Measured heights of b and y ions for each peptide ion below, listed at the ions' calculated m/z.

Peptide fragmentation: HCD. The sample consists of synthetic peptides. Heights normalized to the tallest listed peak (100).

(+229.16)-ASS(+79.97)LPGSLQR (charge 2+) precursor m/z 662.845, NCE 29
mz 175.12, abundance 54, ann y_1;
mz 301.21, abundance 36, ann b_1;
mz 303.18, abundance 9, ann y_2;
mz 388.24, abundance 20, ann b_2;
mz 416.26, abundance 8, ann y_3;
mz 503.29, abundance 5, ann y_4;
mz 555.24, abundance 5, ann b_3;
mz 560.32, abundance 6, ann y_5;
mz 657.37, abundance 100, ann y_6;
mz 668.32, abundance 5, ann b_4;
mz 770.45, abundance 55, ann y_7;
mz 1150.57, abundance 5, ann b_9

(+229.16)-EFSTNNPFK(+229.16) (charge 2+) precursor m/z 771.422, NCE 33
mz 359.21, abundance 48, ann b_1;
mz 376.28, abundance 53, ann y_1;
mz 506.28, abundance 26, ann b_2;
mz 523.34, abundance 7, ann y_2;
mz 593.31, abundance 22, ann b_3;
mz 620.40, abundance 100, ann y_3;
mz 694.36, abundance 14, ann b_4;
mz 734.44, abundance 23, ann y_4;
mz 808.40, abundance 36, ann b_5;
mz 848.48, abundance 14, ann y_5;
mz 922.45, abundance 72, ann b_6;
mz 949.53, abundance 17, ann y_6;
mz 1019.50, abundance 7, ann b_7;
mz 1036.56, abundance 23, ann y_7;
mz 1166.57, abundance 16, ann b_8;
mz 1183.63, abundance 30, ann y_8

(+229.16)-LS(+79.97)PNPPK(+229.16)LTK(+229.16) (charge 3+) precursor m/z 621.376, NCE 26
mz 343.25, abundance 8, ann b_1;
mz 376.28, abundance 6, ann y_1;
mz 474.34, abundance 1, ann y_4(2+);
mz 477.32, abundance 3, ann y_2;
mz 510.25, abundance 20, ann b_2;
mz 522.86, abundance 4, ann y_5(2+);
mz 571.39, abundance 100, ann y_6(2+);
mz 590.41, abundance 3, ann y_3;
mz 628.41, abundance 4, ann y_7(2+);
mz 636.86, abundance 2, ann b_7(2+);
mz 676.94, abundance 100, ann y_8(2+);
mz 721.35, abundance 13, ann b_4;
mz 760.44, abundance 1, ann y_9(2+);
mz 1044.72, abundance 1, ann y_5;
mz 1141.77, abundance 1, ann y_6

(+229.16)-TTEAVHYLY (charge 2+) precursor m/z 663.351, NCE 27
mz 295.17, abundance 2, ann y_2;
mz 434.74, abundance 100, ann b_6(2+);
mz 458.23, abundance 1, ann y_3;
mz 516.27, abundance 63, ann b_7(2+);
mz 561.31, abundance 4, ann b_3;
mz 572.81, abundance 29, ann b_8(2+);
mz 595.29, abundance 5, ann y_4;
mz 632.35, abundance 13, ann b_4;
mz 731.41, abundance 61, ann b_5;
mz 868.47, abundance 14, ann b_6

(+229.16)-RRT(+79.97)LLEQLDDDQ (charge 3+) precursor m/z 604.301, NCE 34
mz 147.08, abundance 31, ann y_1;
mz 262.10, abundance 7, ann y_2;
mz 362.20, abundance 2, ann b_3(2+);
mz 386.27, abundance 2, ann b_1;
mz 418.74, abundance 9, ann b_4(2+);
mz 475.28, abundance 18, ann b_5(2+);
mz 539.80, abundance 49, ann b_6(2+);
mz 603.83, abundance 100, ann b_7(2+);
mz 660.37, abundance 19, ann b_8(2+);
mz 717.89, abundance 25, ann b_9(2+);
mz 775.40, abundance 31, ann b_10(2+);
mz 832.91, abundance 15, ann b_11(2+)

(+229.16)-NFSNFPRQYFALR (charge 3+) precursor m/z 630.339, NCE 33
mz 175.12, abundance 100, ann y_1;
mz 288.20, abundance 4, ann y_2;
mz 344.21, abundance 14, ann b_1;
mz 359.24, abundance 7, ann y_3;
mz 491.28, abundance 15, ann b_2;
mz 506.31, abundance 13, ann y_4;
mz 525.80, abundance 18, ann y_8(2+);
mz 546.79, abundance 19, ann b_7(2+);
mz 578.31, abundance 12, ann b_3;
mz 599.33, abundance 7, ann y_9(2+);
mz 610.82, abundance 15, ann b_8(2+);
mz 656.35, abundance 5, ann y_10(2+);
mz 669.37, abundance 17, ann y_5;
mz 692.36, abundance 83, ann b_4;
mz 699.87, abundance 7, ann y_11(2+);
mz 765.89, abundance 43, ann b_10(2+);
mz 773.40, abundance 16, ann y_12(2+);
mz 797.43, abundance 20, ann y_6;
mz 801.41, abundance 94, ann b_11(2+);
mz 839.42, abundance 22, ann b_5;
mz 857.95, abundance 57, ann b_12(2+)

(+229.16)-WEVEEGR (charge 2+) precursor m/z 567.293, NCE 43
mz 175.12, abundance 94, ann y_1;
mz 232.14, abundance 100, ann y_2;
mz 361.18, abundance 35, ann y_3;
mz 416.25, abundance 26, ann b_1;
mz 490.23, abundance 7, ann y_4;
mz 545.29, abundance 82, ann b_2;
mz 589.29, abundance 28, ann y_5;
mz 644.36, abundance 36, ann b_3;
mz 718.34, abundance 15, ann y_6;
mz 773.40, abundance 37, ann b_4;
mz 902.45, abundance 13, ann b_5

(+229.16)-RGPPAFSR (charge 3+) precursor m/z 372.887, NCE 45
mz 175.12, abundance 100, ann y_1;
mz 193.64, abundance 27, ann b_1(2+);
mz 222.15, abundance 6, ann b_2(2+);
mz 262.15, abundance 11, ann y_2;
mz 270.68, abundance 18, ann b_3(2+);
mz 319.20, abundance 22, ann b_4(2+);
mz 354.72, abundance 3, ann b_5(2+);
mz 386.27, abundance 4, ann b_1;
mz 409.22, abundance 11, ann y_3;
mz 480.26, abundance 17, ann y_4;
mz 577.31, abundance 25, ann y_5;
mz 637.40, abundance 4, ann b_4;
mz 674.36, abundance 4, ann y_6;
mz 731.38, abundance 5, ann y_7

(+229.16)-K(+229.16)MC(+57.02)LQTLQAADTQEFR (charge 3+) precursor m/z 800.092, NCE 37
mz 175.12, abundance 27, ann y_1;
mz 226.12, abundance 2, ann y_3(2+);
mz 294.22, abundance 8, ann b_1(2+);
mz 322.19, abundance 40, ann y_2;
mz 359.74, abundance 8, ann b_2(2+);
mz 439.75, abundance 46, ann b_3(2+);
mz 451.23, abundance 4, ann y_3;
mz 496.30, abundance 28, ann b_4(2+);
mz 560.32, abundance 100, ann b_5(2+);
mz 579.29, abundance 7, ann y_4;
mz 587.43, abundance 10, ann b_1;
mz 610.85, abundance 70, ann b_6(2+);
mz 667.39, abundance 26, ann b_7(2+);
mz 680.34, abundance 71, ann y_5;
mz 718.47, abundance 5, ann b_2;
mz 731.42, abundance 30, ann b_8(2+);
mz 766.94, abundance 9, ann b_9(2+);
mz 795.36, abundance 16, ann y_6;
mz 802.46, abundance 3, ann b_10(2+);
mz 859.97, abundance 6, ann b_11(2+);
mz 866.40, abundance 23, ann y_7;
mz 878.50, abundance 7, ann b_3;
mz 910.49, abundance 2, ann b_12(2+);
mz 937.44, abundance 40, ann y_8;
mz 974.52, abundance 3, ann b_13(2+);
mz 991.58, abundance 8, ann b_4;
mz 1065.50, abundance 26, ann y_9;
mz 1112.58, abundance 3, ann b_15(2+);
mz 1119.64, abundance 10, ann b_5;
mz 1178.58, abundance 17, ann y_10;
mz 1220.69, abundance 5, ann b_6;
mz 1279.63, abundance 15, ann y_11;
mz 1333.77, abundance 3, ann b_7;
mz 1407.69, abundance 4, ann y_12;
mz 1520.77, abundance 3, ann y_13;
mz 1680.80, abundance 2, ann y_14;
mz 1811.84, abundance 1, ann y_15

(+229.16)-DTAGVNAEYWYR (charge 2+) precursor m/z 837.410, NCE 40
mz 175.12, abundance 100, ann y_1;
mz 338.18, abundance 25, ann y_2;
mz 345.20, abundance 94, ann b_1;
mz 444.21, abundance 2, ann y_6(2+);
mz 446.24, abundance 36, ann b_2;
mz 517.28, abundance 28, ann b_3;
mz 524.26, abundance 12, ann y_3;
mz 574.30, abundance 65, ann b_4;
mz 673.37, abundance 38, ann b_5;
mz 687.32, abundance 34, ann y_4;
mz 787.41, abundance 35, ann b_6;
mz 816.37, abundance 4, ann y_5;
mz 858.45, abundance 21, ann b_7;
mz 887.40, abundance 6, ann y_6;
mz 987.49, abundance 34, ann b_8;
mz 1001.45, abundance 6, ann y_7;
mz 1100.52, abundance 2, ann y_8;
mz 1150.56, abundance 6, ann b_9;
mz 1157.54, abundance 6, ann y_9;
mz 1228.57, abundance 5, ann y_10;
mz 1329.62, abundance 8, ann y_11